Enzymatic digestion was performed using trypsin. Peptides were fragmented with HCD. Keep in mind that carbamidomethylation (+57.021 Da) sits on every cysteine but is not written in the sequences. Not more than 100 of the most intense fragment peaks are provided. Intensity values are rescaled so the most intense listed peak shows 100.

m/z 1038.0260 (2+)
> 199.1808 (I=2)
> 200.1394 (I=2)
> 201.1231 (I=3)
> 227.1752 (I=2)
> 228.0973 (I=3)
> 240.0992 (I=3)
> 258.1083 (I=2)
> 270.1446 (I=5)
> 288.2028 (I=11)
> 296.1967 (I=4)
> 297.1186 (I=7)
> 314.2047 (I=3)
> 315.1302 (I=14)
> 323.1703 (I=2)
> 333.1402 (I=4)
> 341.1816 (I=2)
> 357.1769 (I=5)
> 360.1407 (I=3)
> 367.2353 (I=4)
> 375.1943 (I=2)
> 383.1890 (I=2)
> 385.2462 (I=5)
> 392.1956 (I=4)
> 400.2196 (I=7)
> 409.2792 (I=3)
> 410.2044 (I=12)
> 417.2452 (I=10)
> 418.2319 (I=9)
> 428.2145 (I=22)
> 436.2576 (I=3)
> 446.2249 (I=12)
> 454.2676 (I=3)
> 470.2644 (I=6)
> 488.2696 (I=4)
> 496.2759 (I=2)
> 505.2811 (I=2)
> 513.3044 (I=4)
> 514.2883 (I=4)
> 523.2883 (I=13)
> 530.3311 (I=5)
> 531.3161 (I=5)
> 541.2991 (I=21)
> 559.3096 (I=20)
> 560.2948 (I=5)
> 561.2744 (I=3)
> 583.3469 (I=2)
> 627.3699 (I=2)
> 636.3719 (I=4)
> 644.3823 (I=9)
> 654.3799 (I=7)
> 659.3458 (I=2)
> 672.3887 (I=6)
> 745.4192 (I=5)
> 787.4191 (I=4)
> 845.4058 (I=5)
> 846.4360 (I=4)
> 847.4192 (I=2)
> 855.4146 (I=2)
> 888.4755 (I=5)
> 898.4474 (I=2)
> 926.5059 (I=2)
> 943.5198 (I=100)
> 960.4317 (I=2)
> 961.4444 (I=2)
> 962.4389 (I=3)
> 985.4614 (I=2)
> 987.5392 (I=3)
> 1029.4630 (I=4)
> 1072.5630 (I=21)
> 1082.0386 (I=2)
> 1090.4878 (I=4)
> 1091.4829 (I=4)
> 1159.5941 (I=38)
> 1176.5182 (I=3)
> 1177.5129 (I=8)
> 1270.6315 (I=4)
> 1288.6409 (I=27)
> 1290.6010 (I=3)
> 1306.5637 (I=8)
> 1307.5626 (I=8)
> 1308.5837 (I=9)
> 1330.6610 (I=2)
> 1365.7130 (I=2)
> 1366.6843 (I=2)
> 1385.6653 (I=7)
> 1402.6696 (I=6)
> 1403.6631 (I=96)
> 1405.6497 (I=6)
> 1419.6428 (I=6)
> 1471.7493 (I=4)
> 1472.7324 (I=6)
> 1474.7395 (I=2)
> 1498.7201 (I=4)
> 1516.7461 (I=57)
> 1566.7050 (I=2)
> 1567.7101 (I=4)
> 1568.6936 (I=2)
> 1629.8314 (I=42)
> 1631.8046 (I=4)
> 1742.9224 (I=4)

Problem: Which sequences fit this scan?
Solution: ASSSILIDESEPTTNIQ(+0.98)IR [confident, 99%]

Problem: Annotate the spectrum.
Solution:
288.2028	y2
417.2452	y3
530.3311	y4
745.4192	y6
943.5198	y8
1072.5630	y9
1159.5941	y10
1288.6409	y11
1403.6631	y12
1516.7461	y13
1629.8314	y14
1742.9224	y15
333.1402	b4
446.2249	b5
559.3096	b6
672.3887	b7
787.4191	b8
400.2196	y3-NH3
513.3044	y4-NH3
1270.6315	y11-H2O
1385.6653	y12-H2O
228.0973	b3-H2O
315.1302	b4-H2O
428.2145	b5-H2O
541.2991	b6-H2O
654.3799	b7-H2O
898.4474	b9-H2O
418.2319	a5
531.3161	a6
199.1808	internal IL-CO
201.1231	internal SI
227.1752	internal IL
296.1967	internal SIL-H2O
314.2047	internal SIL
357.1769	internal NIQ(+0.98)

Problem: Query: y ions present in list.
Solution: y2, y3, y4, y6, y8, y9, y10, y11, y12, y13, y14 and y15.

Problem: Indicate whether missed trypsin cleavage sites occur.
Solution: Missed sites: 0.

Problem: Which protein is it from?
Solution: NSFL1 cofactor p47 (NSFL1C, Q9UNZ2), residues 283 to 301.